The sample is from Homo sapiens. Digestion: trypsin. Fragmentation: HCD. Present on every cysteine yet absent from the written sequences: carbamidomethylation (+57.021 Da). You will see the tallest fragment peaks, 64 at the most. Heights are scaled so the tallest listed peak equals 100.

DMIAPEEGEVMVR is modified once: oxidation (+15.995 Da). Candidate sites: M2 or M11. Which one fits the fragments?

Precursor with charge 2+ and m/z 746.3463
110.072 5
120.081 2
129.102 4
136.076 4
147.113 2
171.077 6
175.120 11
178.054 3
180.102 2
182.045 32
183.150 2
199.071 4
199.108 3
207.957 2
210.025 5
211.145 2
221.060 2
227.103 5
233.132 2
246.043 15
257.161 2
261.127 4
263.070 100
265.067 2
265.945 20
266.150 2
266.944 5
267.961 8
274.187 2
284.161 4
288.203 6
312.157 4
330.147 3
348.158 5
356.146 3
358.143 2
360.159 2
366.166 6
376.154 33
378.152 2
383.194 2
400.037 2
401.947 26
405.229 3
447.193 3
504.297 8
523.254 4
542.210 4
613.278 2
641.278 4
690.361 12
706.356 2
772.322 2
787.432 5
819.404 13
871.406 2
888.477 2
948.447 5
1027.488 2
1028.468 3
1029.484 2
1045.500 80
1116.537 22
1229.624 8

b2 at 263.070, b3 at 376.154 and y9 at 1045.500: consistent with M2, not with M11. M2 bears the modification, and the peptide is DM[Oxidation]IAPEEGEVMVR.

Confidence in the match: 99%
Peak assignments: b2 = 263.070, y9 = 1045.500, b3 = 376.154, y10 = 1116.537, y7 = 819.404, y6 = 690.361, y1 = 175.120, y4 = 504.297, y11 = 1229.624, PE internal = 227.103, y8 = 948.447, a3 = 348.158, y9(2+) = 523.254, M[Oxidation]I internal = 261.127, PEEGEV internal = 641.278, b3-CH4SO = 312.157, b2-CH4SO = 199.071, PEEGE internal = 542.210, PEE internal = 356.146, b4 = 447.193, y9-NH3 = 1028.468, y3 = 405.229, PE-CO internal = 199.108, b3-H2O = 358.143, y9-H2O = 1027.488, y2 = 274.187, EVM internal = 360.159, b4-CH4SO = 383.194, M[Oxidation]I-CO internal = 233.132, y2-NH3 = 257.161